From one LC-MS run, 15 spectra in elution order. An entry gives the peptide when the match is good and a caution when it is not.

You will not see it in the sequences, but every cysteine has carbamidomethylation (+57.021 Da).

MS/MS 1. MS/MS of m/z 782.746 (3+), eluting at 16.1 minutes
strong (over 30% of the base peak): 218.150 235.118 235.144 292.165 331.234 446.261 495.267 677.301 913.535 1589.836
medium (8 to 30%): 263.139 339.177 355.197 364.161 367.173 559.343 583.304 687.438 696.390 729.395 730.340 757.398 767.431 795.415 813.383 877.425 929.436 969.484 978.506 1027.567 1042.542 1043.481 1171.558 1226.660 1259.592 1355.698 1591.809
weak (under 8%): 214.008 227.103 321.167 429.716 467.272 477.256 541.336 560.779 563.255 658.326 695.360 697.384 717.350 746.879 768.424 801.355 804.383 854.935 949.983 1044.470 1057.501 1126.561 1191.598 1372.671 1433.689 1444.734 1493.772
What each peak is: none
Suggested sequence: unidentified

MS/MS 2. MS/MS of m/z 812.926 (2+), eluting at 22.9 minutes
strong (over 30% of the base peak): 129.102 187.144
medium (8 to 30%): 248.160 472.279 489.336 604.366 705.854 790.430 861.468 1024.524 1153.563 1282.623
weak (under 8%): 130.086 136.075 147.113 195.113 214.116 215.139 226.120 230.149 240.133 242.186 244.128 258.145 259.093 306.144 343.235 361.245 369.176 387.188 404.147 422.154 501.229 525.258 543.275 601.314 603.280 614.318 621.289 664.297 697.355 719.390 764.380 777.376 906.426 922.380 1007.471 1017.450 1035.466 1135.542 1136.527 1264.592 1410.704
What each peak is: none
Suggested sequence: unassigned

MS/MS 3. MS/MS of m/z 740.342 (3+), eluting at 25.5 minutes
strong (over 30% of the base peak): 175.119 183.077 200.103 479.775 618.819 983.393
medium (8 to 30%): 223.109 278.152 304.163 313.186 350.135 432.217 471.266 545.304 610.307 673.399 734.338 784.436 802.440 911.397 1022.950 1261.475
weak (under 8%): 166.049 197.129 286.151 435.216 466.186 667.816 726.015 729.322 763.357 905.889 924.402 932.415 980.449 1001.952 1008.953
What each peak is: 200.103 = b(2) | 618.819 = y(9)²⁺ | 175.119 = y(1) | 983.393 = b(9) | 479.775 = y(7)²⁺ | 183.077 = b(2)-NH3 | 673.399 = y(5) | 734.338 = precursor-H2O³⁺ | 545.304 = y(4) | 802.440 = y(6) | 1261.475 = b(11) | 610.307 = y(9)-NH3²⁺ | 432.217 = y(3) | 1022.950 = b(17)²⁺ | 304.163 = y(2) | 313.186 = b(3) | 471.266 = y(7)-NH3²⁺ | 784.436 = y(6)-H2O | 286.151 = y(2)-H2O | 1001.952 = y(16)-NH3²⁺ | 763.357 = y(12)²⁺ | 667.816 = y(10)-NH3²⁺
Suggested sequence: AQIEETSSDYDREKLQER + a sodium ion in place of a proton (+21.982 Da) (site open) [0.90]
Protein: Chaperonin GroEL (groEL, A0A1I7MYD5)

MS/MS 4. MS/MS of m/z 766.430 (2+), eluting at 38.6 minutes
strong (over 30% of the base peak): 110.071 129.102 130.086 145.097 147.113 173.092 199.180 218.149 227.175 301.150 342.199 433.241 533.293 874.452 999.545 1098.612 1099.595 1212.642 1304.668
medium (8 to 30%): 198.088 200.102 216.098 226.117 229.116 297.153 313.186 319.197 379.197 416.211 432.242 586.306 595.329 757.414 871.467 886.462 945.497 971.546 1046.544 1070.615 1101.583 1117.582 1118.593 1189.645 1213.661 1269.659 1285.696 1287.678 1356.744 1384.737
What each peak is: 199.180 = a(2) | 147.113 = y(1) | 129.102 = y(1)-H2O | 130.086 = y(1)-NH3 | 218.149 = y(2) | 1098.612 = b(10) | 1304.668 = y(12) | 1212.642 = b(11) | 342.199 = b(3) | 999.545 = b(9) | 145.097 = int TA-CO | 173.092 = int TA | 227.175 = b(2) | 433.241 = y(4) | 1070.615 = a(10) | 886.462 = b(8) | 971.546 = a(9) | 319.197 = y(3) | 1356.744 = a(13) | 757.414 = b(7) | 595.329 = y(11)²⁺ | 1384.737 = b(13) | 1101.583 = y(10)-NH3 | 1189.645 = y(11) | 198.088 = int NT-H2O | 216.098 = int NT | 229.116 = int LD | 416.211 = y(4)-NH3
Suggested sequence: ILDASTREIVNTAK via the M+1 peak [0.99]
Molecular formula: C65H115N19O23; Protein: Small ribosomal subunit protein uS10 (rpsJ, A0A1I7NCV4); Residues the ladder does not order: A4-R7

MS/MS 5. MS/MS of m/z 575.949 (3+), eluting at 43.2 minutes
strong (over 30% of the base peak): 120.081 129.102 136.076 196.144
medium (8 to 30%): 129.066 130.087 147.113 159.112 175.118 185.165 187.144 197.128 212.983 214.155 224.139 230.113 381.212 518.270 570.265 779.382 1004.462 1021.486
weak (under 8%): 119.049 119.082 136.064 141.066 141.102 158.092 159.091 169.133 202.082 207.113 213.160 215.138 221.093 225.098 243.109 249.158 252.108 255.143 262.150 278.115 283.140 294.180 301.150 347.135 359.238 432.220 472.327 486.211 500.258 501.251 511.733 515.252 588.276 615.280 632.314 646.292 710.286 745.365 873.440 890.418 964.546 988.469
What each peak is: 136.076 = imm. Y | 120.081 = imm. F | 129.102 = y(1)-H2O | 214.155 = a(2) | 147.113 = y(1) | 779.382 = y(6) | 224.139 = b(2)-H2O | 1021.486 = y(8) | 130.087 = y(1)-NH3 | 518.270 = y(4) | 1004.462 = y(8)-NH3 | 486.211 = int FNH[+15.9949]A | 588.276 = b(6)-H2O | 632.314 = y(5) | 202.082 = int GGS | 294.180 = y(2) | 221.093 = int YG | 890.418 = y(7)-NH3 | 243.109 = int NQ | 225.098 = int H[+15.9949]A | 283.140 = int SVN-H2O | 278.115 = int YGG | 500.258 = y(4)-H2O | 301.150 = int SVN
Suggested sequence: QLYGGSVNQFNH[+15.9949]AFK [0.25]

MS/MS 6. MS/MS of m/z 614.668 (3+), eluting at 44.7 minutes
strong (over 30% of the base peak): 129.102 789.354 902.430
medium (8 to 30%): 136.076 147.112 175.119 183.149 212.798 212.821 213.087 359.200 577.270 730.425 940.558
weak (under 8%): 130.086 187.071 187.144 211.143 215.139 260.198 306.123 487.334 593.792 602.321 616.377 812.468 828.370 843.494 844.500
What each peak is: none
Suggested sequence: none found

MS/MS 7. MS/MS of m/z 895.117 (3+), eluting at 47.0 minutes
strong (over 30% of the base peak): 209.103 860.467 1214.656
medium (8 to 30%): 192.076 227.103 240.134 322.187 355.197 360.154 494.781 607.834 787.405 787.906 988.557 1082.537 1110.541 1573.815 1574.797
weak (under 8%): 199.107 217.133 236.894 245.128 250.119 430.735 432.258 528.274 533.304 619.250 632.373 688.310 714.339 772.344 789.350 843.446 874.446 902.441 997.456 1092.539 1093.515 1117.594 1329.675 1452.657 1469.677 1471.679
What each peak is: 860.467 = y(8) | 1214.656 = y(11) | 209.103 = b(2) | 322.187 = b(3) | 1110.541 = b(10) | 360.154 = int PFD | 1573.815 = y(14) | 988.557 = y(9) | 227.103 = int PE | 607.834 = y(11)²⁺ | 355.197 = int PEK | 787.906 = y(14)²⁺ iso1 | 787.405 = y(14)²⁺ | 1082.537 = a(10) | 494.781 = y(9)²⁺ | 199.107 = int PE-CO | 997.456 = b(9) | 1469.677 = b(13) | 632.373 = y(6) | 1329.675 = y(12) | 1117.594 = y(10) | 1093.515 = b(10)-NH3 | 245.128 = int PF | 533.304 = y(5) | 430.735 = y(8)²⁺ | 432.258 = y(4) | 1092.539 = b(10)-H2O | 217.133 = int PF-CO | 1452.657 = b(13)-NH3 | 843.446 = y(8)-NH3
Suggested sequence: AHITCNKN[+0.9840]GIPFDPEKPMVTSGIR [0.80]; else AHITCN[+0.9840]KNGIPFDPEKPMVTSGIR [0.15]
The fragments leave the site open.

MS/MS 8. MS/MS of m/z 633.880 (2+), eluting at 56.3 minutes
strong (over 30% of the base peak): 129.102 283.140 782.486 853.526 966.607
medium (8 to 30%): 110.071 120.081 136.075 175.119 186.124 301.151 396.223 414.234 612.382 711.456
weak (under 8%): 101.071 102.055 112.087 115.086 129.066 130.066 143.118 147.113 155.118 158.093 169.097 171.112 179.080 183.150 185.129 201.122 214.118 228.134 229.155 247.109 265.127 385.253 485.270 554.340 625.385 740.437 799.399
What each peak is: 853.526 = y(8) | 966.607 = y(9) | 283.140 = b(3)-H2O | 782.486 = y(7) | 414.234 = b(4) | 711.456 = y(6) | 186.124 = int GK | 301.151 = b(3) | 396.223 = b(4)-H2O | 612.382 = y(5) | 229.155 = y(2) | 143.118 = int AV-CO | 214.118 = int VN | 228.134 = int NL | 112.087 = imm. R-NH3 | 385.253 = y(3) | 185.129 = int IA | 485.270 = b(5) | 171.112 = int AV
Suggested sequence: N[+0.9840]GKIAAVNLRPL [0.90]
Molecular formula: C56H99N17O16; Protein: Cold-shock DNA-binding protein family (SAMN04488557_2673, A0A1I7NPY7); Residues the ladder does not order: N1-K3, N8-L9, P11-L12

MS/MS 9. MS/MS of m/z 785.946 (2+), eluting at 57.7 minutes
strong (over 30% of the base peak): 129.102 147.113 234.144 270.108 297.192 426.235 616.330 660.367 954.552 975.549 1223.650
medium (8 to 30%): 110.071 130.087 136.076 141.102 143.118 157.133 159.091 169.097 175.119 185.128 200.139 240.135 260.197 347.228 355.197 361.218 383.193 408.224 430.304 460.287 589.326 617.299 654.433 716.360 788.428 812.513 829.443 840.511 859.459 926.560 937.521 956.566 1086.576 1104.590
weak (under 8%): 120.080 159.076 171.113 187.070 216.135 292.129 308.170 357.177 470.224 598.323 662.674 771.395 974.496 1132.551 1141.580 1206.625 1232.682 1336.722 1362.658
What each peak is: 129.102 = y(1)-H2O | 954.552 = b(8) | 1223.650 = b(11) | 270.108 = int PGD | 616.330 = y(6) | 234.144 = y(2) | 147.113 = y(1) | 130.087 = y(1)-NH3 | 654.433 = b(6) | 926.560 = a(8) | 840.511 = b(7) | 383.193 = int PGDL | 347.228 = y(3) | 812.513 = a(7) | 937.521 = b(8)-NH3 | 159.091 = imm. W | 598.323 = y(6)-H2O | 216.135 = y(2)-H2O | 357.177 = y(7)-NH3²⁺ | 470.224 = int PGDLS | 1206.625 = b(11)-NH3
Suggested sequence: RIIVTAWNPGDLSK via the M+1 peak [0.90]
Molecular formula: C71H116N20O20; Protein: Thymidylate synthase (thyA, A0A1I7NPR2); Residues the ladder does not order: R1-A6, P9-D11

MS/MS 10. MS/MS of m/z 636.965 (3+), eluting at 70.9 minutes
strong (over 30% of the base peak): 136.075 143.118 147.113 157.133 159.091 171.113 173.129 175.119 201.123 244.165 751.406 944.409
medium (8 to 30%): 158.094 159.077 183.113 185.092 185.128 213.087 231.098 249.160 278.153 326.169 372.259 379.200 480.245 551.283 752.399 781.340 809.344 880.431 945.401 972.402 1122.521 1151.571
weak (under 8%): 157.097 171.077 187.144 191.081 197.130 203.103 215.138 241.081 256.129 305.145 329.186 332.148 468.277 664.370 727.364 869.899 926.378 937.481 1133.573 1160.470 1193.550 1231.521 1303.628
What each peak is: 136.075 = imm. Y | 159.091 = imm. W | 143.118 = a(2) | 201.123 = int SI | 147.113 = y(1) | 944.409 = a(10) | 171.113 = b(2) | 157.133 = int IA-CO | 751.406 = y(7) | 173.129 = int SI-CO | 278.153 = y(2) | 781.340 = a(9) | 480.245 = y(4) | 809.344 = b(9) | 551.283 = y(5) | 159.077 = int AS | 185.128 = int IA | 185.092 = int TT-H2O | 379.200 = y(3) | 183.113 = int SI-H2O | 972.402 = b(10) | 937.481 = y(8) | 664.370 = y(6) | 869.899 = y(16)²⁺ | 329.186 = b(4) | 203.103 = int TT
Suggested sequence: VASASDNAAYWSIATTMK with a sodium ion in place of a proton (+21.982 Da) (unlocalised) [0.90]
Protein: Flagellin (SAMN04488557_3059, A0A1I7NRJ5)

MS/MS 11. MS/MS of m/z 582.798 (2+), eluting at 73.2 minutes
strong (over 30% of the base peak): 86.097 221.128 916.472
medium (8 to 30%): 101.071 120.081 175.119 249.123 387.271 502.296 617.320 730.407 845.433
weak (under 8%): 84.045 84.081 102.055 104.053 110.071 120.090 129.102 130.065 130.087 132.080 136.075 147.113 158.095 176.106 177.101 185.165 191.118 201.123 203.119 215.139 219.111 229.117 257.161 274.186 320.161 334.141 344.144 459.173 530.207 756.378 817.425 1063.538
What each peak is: none
Suggested sequence: no confident match

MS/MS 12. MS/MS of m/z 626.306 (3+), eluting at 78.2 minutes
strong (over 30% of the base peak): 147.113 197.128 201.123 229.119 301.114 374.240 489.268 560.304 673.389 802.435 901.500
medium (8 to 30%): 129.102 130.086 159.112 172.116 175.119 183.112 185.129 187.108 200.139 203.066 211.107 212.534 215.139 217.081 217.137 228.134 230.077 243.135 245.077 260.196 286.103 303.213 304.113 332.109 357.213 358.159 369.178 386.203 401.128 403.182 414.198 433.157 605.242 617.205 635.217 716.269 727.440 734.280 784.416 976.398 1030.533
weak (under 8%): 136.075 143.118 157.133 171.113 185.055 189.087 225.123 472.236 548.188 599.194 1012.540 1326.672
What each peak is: none
Suggested sequence: no peptide assigned

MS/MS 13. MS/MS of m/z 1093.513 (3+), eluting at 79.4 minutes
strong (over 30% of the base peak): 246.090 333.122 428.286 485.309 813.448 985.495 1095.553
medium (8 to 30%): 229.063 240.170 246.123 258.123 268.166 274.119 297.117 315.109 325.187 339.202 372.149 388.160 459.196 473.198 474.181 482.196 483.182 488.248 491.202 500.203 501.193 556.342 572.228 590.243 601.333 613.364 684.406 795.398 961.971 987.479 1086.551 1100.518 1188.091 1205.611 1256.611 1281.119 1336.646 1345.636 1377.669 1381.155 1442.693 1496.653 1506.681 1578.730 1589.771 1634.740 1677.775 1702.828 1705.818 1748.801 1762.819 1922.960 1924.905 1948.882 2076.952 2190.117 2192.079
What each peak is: 1095.553 = y(21)²⁺ | 485.309 = y(5) | 333.122 = b(3) | 246.090 = b(2) | 428.286 = y(4) | 985.495 = y(11) | 1281.119 = y(25)²⁺ | 315.109 = b(3)-H2O | 613.364 = y(7) | 274.119 = int SW | 2190.117 = y(21) | 1188.091 = y(23)²⁺ | 1589.771 = y(15) | 501.193 = b(4)-H2O | 1922.960 = y(18) | 961.971 = y(18)²⁺ | 388.160 = int NSW | 572.228 = b(5)-H2O | 268.166 = int PGL | 1336.646 = y(26)-NH3²⁺ | 246.123 = int SW-CO | 1100.518 = y(12) | 488.248 = int PGLGY | 795.398 = y(15)²⁺ | 1702.828 = y(16) | 459.196 = int NSWA | 556.342 = y(6) | 1442.693 = y(14) | 258.123 = int WA | 229.063 = b(2)-NH3 | 1256.611 = y(13) | 372.149 = int QGEG | 601.333 = int PGLGYI | 590.243 = b(5) | 325.187 = int PGLG | 339.202 = int AGPI | 1086.551 = y(21)-H2O²⁺
Suggested sequence: MNSWAQGEGQPGLGYIFWRDGED[+14.0157]GGAGPIAK [0.35]; else MNSWAQGEGQPGLGYIFWRDGE[+14.0157]DGGAGPIAK [0.25]
The fragments leave the site open.

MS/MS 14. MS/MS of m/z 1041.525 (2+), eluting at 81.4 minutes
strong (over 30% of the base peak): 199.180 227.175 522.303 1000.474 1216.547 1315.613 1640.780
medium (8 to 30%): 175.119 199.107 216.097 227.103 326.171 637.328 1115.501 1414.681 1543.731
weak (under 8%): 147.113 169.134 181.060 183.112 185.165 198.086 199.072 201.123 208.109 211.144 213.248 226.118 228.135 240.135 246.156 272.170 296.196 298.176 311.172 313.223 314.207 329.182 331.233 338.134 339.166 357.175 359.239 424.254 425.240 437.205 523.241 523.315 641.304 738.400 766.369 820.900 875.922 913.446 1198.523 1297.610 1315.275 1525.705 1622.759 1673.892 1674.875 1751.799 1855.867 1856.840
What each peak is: none
Suggested sequence: no peptide assigned

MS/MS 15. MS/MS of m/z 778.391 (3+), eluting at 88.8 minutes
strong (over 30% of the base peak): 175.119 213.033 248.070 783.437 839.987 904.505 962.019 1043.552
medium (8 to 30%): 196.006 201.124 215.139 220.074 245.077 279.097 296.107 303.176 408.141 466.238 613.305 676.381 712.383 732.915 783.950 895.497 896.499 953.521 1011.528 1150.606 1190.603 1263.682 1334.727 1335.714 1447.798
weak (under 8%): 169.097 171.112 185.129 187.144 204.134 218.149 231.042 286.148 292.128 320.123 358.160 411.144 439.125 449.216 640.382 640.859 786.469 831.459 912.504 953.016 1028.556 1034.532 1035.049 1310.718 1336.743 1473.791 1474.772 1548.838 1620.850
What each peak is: 1043.552 = y(18)²⁺ | 962.019 = y(17)²⁺ | 904.505 = y(16)²⁺ | 248.070 = b(2) | 783.437 = y(14)²⁺ | 839.987 = y(15)²⁺ | 175.119 = y(1) | 732.915 = y(13)²⁺ | 220.074 = a(2) | 895.497 = y(16)-H2O²⁺ | 1447.798 = y(13)-NH3 | 245.077 = int DE | 279.097 = int YD | 408.141 = int YDE | 215.139 = int LT | 1548.838 = y(14)-NH3 | 187.144 = int LT-CO | 439.125 = int CYD | 185.129 = int AL | 358.160 = int DEL | 953.016 = y(17)-H2O²⁺ | 171.112 = int AV
Suggested sequence: SCYDELTAALRD[+14.0157]LAVFYGVR [0.25]; else SCYDELTAALR[+14.0157]DLAVFYGVR [0.15]
The fragments leave the site open.

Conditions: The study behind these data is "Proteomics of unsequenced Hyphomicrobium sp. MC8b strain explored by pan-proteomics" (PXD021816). The analysed material came from Hyphomicrobium sp. MC8b. Differential label-free shotgun proteomics of the unsequenced dichloromethane-degrading bacterium Hyphomicrobium sp. MC8b grown with dichloromethane or methanol as sole carbon source (five biological replicates each in the study), searched against a pan-proteome database of 13 Hyphomicrobium genomes. The aim was to identify proteins needed for dichloromethane degradation, notably the DcmA dehalogenase. Experimental condition: strain: MC8b; material: cells; medium: mineral minimal medium; time: exponential phase; genome: PRJEB40967. Proteins were cut into peptides with trypsin. MS instrument: Q Exactive HF.